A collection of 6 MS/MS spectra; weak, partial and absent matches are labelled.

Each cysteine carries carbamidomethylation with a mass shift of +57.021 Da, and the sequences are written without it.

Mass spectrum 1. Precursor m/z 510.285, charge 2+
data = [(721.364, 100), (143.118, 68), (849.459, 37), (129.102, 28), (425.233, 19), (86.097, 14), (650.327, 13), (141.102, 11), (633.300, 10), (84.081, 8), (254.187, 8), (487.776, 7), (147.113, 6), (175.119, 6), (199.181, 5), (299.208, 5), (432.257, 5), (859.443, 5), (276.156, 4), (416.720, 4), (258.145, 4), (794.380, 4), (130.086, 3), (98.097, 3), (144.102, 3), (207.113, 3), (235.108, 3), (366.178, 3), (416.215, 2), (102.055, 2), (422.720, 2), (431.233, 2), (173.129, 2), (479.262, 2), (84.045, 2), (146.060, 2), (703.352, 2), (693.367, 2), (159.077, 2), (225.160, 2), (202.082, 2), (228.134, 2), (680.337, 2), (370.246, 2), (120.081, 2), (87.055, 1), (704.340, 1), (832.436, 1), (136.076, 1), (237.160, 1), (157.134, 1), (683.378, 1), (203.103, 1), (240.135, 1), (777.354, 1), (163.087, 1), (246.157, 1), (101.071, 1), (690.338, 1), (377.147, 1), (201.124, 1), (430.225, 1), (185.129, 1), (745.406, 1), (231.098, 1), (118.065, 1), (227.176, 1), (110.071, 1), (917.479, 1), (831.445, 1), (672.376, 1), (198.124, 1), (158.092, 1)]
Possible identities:
1) [Acetyl]-KKAGYEPGK 85%
2) something else 15%
Stretches of unproven order: G4-Y5, E6-G8
Ion assignments: 721.364: y7 | 143.118: a1 | 849.459: y8 | 129.102: y1-H2O | 425.233: y8++ | 650.327: y6 | 633.300: y6-NH3 | 84.081: immonium K-NH3 | 147.113: y1 | 299.208: b2 | 416.720: y8-NH3++ | 130.086: y1-NH3 | 207.113: y4-NH3++ | 416.215: y8-H2O++ | 102.055: immonium E | 84.045: immonium E-H2O | 703.352: y7-H2O | 370.246: b3 | 704.340: y7-NH3 | 832.436: y8-NH3 | 136.076: immonium Y | 430.225: y4 | 831.445: y8-H2O

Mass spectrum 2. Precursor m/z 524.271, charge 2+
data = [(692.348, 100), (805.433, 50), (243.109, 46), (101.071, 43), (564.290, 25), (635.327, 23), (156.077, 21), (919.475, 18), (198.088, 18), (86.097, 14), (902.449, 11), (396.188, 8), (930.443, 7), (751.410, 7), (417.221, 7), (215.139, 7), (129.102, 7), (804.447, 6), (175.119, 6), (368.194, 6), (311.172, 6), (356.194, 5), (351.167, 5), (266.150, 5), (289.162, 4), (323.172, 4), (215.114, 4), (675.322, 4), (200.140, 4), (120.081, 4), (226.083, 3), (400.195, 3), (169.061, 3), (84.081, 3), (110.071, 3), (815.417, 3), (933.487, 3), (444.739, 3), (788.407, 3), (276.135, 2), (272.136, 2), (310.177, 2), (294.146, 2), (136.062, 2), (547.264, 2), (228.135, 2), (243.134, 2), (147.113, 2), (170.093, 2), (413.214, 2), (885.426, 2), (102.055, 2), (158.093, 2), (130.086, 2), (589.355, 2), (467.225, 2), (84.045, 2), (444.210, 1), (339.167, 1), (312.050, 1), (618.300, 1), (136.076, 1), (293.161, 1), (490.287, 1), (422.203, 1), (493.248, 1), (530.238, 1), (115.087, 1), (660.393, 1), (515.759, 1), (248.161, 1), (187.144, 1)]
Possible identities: none found

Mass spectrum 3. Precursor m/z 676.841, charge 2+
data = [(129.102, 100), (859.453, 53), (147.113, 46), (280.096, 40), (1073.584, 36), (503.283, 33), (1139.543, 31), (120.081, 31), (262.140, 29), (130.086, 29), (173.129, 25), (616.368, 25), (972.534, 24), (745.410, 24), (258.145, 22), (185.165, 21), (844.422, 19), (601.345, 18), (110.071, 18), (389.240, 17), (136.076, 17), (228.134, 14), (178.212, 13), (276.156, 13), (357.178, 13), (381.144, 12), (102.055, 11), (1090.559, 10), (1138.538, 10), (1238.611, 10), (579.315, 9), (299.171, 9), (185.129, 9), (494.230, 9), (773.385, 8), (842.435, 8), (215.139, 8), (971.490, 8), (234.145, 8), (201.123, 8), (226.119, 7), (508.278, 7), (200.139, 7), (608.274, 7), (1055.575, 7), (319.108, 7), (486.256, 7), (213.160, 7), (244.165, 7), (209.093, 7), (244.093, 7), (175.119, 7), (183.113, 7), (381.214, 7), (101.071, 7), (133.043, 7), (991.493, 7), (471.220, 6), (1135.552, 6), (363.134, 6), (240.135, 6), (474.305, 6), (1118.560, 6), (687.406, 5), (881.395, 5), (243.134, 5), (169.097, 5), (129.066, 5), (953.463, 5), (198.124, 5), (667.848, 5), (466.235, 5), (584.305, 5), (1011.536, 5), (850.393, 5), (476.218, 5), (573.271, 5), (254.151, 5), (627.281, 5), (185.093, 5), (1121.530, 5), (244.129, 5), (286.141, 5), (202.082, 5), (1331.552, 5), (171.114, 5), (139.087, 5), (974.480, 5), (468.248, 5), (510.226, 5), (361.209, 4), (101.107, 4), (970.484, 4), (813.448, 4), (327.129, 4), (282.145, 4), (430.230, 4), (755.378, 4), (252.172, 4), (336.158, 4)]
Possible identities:
1) N[Deamidated]KYSNIENIEK 95%
Stretches of unproven order: N1-K2, Y3-S4, I6-E7
Ion assignments: 129.102: y1-H2O | 859.453: y7 | 147.113: y1 | 503.283: y4 | 130.086: y1-NH3 | 745.410: y6 | 258.145: y2-H2O | 389.240: y3 | 136.076: immonium Y | 276.156: y2 | 357.178: internal NIE | 102.055: immonium E | 226.119: b2-H2O | 608.274: b5 | 486.256: y4-NH3 | 471.220: internal NIEN | 850.393: b7 | 476.218: b4-H2O | 244.129: b2 | 101.107: immonium K | 430.230: y7++

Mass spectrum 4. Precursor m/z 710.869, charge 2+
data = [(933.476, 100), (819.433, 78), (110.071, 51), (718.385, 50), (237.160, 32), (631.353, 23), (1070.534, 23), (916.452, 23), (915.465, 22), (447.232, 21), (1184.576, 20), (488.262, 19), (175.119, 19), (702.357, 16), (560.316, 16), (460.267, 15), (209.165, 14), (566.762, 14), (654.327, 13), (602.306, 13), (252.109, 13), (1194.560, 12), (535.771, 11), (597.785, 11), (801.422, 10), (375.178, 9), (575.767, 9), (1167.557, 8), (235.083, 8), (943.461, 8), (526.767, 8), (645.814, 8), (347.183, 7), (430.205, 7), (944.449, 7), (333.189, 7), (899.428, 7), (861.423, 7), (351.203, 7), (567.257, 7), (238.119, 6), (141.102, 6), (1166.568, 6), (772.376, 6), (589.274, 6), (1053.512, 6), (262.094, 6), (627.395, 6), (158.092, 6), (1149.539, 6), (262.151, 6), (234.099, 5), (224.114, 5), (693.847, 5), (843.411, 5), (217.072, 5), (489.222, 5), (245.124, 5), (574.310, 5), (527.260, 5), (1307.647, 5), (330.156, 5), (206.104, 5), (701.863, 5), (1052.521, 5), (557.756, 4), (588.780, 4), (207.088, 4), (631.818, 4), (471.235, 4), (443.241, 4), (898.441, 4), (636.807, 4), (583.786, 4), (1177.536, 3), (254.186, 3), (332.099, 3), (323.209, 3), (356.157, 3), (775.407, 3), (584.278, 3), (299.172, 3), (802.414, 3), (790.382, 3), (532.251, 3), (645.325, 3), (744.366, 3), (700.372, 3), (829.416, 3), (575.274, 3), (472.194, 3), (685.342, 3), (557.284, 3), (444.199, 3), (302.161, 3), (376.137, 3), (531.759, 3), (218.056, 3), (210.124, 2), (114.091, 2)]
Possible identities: none found

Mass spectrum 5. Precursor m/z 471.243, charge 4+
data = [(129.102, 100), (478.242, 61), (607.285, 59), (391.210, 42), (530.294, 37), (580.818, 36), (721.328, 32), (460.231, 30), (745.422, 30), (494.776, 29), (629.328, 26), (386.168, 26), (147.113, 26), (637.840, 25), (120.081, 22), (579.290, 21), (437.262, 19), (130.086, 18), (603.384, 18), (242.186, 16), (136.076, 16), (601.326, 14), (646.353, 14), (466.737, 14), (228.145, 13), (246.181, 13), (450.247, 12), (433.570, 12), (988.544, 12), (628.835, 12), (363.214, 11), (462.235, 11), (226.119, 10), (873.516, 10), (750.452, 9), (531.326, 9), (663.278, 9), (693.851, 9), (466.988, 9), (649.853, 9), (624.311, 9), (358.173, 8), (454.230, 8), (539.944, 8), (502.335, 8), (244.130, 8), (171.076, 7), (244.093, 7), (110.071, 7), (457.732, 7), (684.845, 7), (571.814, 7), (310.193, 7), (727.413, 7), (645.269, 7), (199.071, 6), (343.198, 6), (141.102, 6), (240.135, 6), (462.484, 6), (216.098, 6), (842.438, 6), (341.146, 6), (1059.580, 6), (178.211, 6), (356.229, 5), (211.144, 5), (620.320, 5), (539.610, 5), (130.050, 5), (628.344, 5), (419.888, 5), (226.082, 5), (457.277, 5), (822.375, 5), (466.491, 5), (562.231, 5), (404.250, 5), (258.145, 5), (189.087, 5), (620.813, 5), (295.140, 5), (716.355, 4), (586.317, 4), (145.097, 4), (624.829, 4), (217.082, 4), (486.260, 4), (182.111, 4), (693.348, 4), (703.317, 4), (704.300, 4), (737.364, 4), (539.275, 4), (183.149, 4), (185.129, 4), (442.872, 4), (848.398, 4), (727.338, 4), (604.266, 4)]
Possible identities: no confident match

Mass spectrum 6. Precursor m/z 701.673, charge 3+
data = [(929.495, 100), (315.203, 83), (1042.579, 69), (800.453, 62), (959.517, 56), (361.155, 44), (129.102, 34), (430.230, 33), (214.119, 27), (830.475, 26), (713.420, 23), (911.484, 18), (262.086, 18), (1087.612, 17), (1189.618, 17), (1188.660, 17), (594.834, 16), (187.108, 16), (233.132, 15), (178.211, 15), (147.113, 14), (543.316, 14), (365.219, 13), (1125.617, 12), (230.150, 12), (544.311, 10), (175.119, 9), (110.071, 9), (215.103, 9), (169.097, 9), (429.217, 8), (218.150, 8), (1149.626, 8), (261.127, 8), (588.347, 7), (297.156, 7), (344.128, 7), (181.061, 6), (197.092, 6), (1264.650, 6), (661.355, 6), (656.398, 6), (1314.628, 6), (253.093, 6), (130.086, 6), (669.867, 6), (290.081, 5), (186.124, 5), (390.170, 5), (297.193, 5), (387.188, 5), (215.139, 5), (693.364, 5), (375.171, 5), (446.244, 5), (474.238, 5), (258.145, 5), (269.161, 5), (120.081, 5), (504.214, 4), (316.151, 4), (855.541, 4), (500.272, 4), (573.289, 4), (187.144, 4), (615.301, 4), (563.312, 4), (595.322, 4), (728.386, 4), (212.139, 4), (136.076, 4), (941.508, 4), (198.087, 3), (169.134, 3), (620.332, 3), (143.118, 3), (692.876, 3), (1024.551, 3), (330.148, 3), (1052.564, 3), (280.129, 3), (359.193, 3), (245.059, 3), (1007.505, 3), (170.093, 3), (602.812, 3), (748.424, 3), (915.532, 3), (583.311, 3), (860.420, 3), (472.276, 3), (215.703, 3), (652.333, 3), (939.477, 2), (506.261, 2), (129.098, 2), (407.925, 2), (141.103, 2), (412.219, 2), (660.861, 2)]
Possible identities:
1) SS[Phospho]FKWVNMIESGIIDPAK picked at isotope +1 85%
2) something else 15%
Stretches of unproven order: S1-M8
Ion assignments: 929.495: y9 | 315.203: y3 | 1042.579: y10 | 800.453: y8 | 129.102: y1-H2O | 430.230: y4 | 214.119: internal VN | 713.420: y7 | 911.484: y9-H2O | 147.113: y1 | 543.316: y5 | 544.311: y5 iso1 | 169.097: internal PA | 218.150: y2 | 656.398: y6 | 130.086: y1-NH3 | 186.124: internal VN-CO | 297.193: y3-H2O | 387.188: internal IESG | 258.145: internal SGI | 120.081: immonium F | 359.193: b6-H3PO4++ | 141.103: internal PA-CO | 412.219: y4-H2O

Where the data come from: The analysed material came from Borreliella burgdorferi. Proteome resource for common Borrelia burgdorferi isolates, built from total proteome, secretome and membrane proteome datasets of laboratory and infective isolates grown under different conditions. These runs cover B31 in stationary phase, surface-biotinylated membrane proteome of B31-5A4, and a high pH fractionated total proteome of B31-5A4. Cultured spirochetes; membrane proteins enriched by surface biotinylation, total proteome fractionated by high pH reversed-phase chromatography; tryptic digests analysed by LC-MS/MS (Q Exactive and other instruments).